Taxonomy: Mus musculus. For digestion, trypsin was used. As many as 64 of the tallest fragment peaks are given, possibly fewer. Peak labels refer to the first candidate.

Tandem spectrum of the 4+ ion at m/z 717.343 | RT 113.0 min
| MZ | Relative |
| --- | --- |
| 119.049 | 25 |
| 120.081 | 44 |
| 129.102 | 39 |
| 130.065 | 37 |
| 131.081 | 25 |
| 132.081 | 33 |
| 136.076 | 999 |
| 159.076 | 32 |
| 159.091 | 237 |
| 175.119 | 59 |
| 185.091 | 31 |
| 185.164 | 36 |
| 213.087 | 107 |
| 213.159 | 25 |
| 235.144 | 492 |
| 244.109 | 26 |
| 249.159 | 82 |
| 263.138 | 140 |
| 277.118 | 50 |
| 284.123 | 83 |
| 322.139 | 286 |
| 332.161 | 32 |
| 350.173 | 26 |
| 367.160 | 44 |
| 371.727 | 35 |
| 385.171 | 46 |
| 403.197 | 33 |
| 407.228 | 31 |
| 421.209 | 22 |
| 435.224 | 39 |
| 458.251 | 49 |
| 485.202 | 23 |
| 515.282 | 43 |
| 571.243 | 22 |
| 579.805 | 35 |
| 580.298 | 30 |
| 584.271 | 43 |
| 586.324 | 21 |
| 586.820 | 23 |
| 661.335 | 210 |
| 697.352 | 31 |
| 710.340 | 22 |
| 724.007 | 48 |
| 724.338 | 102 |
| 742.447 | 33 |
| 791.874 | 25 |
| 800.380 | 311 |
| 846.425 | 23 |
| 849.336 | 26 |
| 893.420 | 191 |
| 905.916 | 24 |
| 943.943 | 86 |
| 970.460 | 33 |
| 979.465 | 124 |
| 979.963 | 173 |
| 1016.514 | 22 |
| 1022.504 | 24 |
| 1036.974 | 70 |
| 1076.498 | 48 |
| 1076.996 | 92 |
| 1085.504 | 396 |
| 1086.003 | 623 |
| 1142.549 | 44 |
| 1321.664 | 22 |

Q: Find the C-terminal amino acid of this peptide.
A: R, that is, arginine.

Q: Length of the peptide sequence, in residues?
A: 23 residues.

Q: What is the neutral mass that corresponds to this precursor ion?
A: 2865.343 Da, found by subtracting 1.00728 from the m/z and multiplying the difference by 4.

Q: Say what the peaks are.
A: y1 +R = 175.119, y3 +PW = 458.251, y5 +KR = 742.447, y5^2 = 371.727, y8^2 +TGE = 515.282, y9^2 +E = 579.805, y10 +Y = 1321.664, y10^2 = 661.335, y12^2 +YD = 800.380, y13^2 +W = 893.420, y14^2 +T = 943.943, y15^2 +A = 979.465, y16^2 +D = 1036.974, y17^2 +P = 1085.504, y17^3 = 724.007, b2 +YV = 263.138, b3 +S = 350.173, b4 +A = 421.209, b5 +Y = 584.271, b6 +I = 697.352, y11-NH3^2 = 710.340, y12-NH3^2 = 791.874, y15-H2O^2 = 970.460, y17-H2O^2 = 1076.498, y17-NH3^2 = 1076.996, b3-H2O = 332.161, b4-H2O = 403.197, a2 = 235.144, int SA-CO = 131.081, int SA = 159.076, int PD-CO = 185.091, int PD = 213.087, int PDA = 284.123, int SAY = 322.139, int PDAT = 385.171, int SAYI = 435.224, immonium Y = 136.076, immonium W = 159.091, y17^3 13C = 724.338, y15^2 13C = 979.963, y17^2 13C = 1086.003

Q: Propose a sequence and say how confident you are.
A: YVSAYIPDATWYDYETGEKRPWR
Posterior probability: 99%